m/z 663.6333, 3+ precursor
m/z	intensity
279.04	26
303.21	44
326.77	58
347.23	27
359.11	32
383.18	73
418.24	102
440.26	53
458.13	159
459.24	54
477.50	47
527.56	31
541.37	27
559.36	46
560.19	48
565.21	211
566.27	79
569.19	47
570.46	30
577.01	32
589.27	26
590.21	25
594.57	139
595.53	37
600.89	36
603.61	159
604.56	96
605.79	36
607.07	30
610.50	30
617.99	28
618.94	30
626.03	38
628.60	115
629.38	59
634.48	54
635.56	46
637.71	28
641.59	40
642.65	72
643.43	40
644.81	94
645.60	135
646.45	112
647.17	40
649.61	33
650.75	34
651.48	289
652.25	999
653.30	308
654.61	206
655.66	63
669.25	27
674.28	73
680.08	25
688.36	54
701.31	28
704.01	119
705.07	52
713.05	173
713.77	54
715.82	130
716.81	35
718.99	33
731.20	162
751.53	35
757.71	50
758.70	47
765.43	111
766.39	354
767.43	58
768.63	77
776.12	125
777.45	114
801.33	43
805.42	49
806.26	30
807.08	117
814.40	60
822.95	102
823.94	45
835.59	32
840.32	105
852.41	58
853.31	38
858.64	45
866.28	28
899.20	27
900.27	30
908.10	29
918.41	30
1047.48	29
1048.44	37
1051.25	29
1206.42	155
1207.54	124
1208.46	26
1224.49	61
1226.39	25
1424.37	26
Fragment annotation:
y2: 303.21
y3: 418.24
y4: 565.21
y5: 652.25
y6: 765.43
y7: 852.41
y10 2+: 600.89
y12 2+: 715.82
y13 2+: 766.39
y14 2+: 822.95
b5: 458.13
b6: 559.36
b7: 674.28
b11 2+: 569.19
b12: 1224.49
b13 2+: 669.25
b14 2+: 713.05
b12-H2O: 1206.42
b12-H2O 2+: 603.61
b14-H2O 2+: 704.01
b15-H2O 2+: 777.45
b5 iso1: 459.24
y4 iso1: 566.27
y5 iso1: 653.30
y7 iso1: 853.31
b12-H2O iso1: 1207.54
Candidates, best first:
  GTDALTDDFNSSISFDQR | confident, 99%
PTMs: none | Chemical formula: C83H125N23O34 | Theoretical neutral mass: 1987.8759 Da | Precursor error: +1.1 ppm | Explained intensity: 48% | Backbone bonds with an ion: 11 of 17 | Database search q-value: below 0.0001

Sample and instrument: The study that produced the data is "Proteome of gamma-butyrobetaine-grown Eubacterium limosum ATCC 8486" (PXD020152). organism=Eubacterium limosum. Sample conditions: strain: ATCC 8486; genome: CP019962.1; material: cells; treatment: gamma-butyrobetaine as growth substrate; dose: 50 mM; medium: defined anaerobic low salt medium. Peptides were produced with trypsin as the protease. Spectra were acquired on Orbitrap Fusion. Low-resolution MS/MS; allow 0.5 m/z on fragment masses.